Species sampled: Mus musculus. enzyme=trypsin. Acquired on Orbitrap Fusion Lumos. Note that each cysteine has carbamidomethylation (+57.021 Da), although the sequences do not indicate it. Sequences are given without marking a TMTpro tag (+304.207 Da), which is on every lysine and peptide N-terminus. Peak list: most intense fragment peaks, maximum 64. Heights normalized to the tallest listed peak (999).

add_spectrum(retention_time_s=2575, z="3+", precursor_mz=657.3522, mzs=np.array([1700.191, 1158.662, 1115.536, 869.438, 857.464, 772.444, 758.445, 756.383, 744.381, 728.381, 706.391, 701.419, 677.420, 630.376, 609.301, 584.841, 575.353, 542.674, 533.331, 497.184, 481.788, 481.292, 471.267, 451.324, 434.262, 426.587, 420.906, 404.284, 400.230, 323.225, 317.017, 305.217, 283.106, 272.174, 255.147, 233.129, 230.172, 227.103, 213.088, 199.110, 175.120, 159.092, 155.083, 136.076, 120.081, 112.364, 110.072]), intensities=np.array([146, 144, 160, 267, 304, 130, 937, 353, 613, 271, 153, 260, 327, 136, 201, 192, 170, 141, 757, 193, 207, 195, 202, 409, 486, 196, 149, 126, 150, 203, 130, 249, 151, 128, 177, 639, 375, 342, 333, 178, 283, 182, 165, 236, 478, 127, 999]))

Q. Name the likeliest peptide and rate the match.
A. EVPAGPEELSWAAGPR
Match probability: 99%
Other possibilities: none

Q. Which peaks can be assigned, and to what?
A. 159.092 imm. W; 175.120 y1; 255.147 y2-NH3; 272.174 y2; 305.217 whole tag; 400.230 y4; 434.262 b1; 471.267 y5; 533.331 b2; 630.376 b3; 701.419 b4; 744.381 y7; 758.445 b5; 857.464 y8; 1115.536 y10

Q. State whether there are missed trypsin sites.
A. No missed cleavages.